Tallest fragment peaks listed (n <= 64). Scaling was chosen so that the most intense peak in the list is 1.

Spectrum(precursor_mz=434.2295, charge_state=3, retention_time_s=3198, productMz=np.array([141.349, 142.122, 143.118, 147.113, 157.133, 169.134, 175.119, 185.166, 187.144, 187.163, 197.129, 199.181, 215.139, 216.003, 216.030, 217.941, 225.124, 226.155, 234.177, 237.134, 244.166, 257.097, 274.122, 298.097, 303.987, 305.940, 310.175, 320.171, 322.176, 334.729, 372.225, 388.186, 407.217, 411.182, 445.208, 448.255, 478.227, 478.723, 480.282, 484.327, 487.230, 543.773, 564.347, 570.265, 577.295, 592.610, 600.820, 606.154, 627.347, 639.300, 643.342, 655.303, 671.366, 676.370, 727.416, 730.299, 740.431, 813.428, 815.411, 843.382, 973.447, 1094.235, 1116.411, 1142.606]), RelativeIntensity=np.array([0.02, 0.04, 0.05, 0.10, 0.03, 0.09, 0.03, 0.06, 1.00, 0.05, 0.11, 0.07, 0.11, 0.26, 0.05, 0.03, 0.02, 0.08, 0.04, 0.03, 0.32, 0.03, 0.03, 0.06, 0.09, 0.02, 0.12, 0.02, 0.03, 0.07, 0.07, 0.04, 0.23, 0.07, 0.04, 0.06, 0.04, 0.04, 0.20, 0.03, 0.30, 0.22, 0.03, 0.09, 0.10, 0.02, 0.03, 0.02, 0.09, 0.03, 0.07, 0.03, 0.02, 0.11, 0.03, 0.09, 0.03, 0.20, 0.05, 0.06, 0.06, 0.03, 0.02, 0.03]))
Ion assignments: y(1) at 147.11; y(2) at 244.17; y(4) at 448.26; y(5) at 577.30; y(6) at 676.37; y(7) at 813.43; y(7)++ at 407.22; y(8) at 973.45; y(8)++ at 487.23; y(9)++ at 543.77; b(2) at 215.14; y(2)-H2O at 226.16; y(8)-H2O++ at 478.23; y(8)-NH3++ at 478.72; b(2)-H2O at 197.13; a(2) at 187.14; int. HV at 237.13; int. IC(+57.02) at 274.12; int. C(+57.02)H at 298.10; int. IC(+57.02)H at 411.18
Match: TIIC(+57.02)HVEGFPK, probability 0.99
Modifications: carbamidomethylation on C4
Explained intensity: 58%
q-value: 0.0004
From protein: CD166 antigen (ALCAM, Q9BH13)
Taxon: Bos taurus
Neutral mass: 1299.667 Da

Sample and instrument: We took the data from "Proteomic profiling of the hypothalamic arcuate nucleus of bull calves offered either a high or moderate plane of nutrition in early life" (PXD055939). This one is from Bos taurus. Conditions of this sample: material: hypothalamic arcuate nucleus. Proteins were subjected to digestion with trypsin. Note that the data were acquired on Q Exactive HF with HCD fragmentation.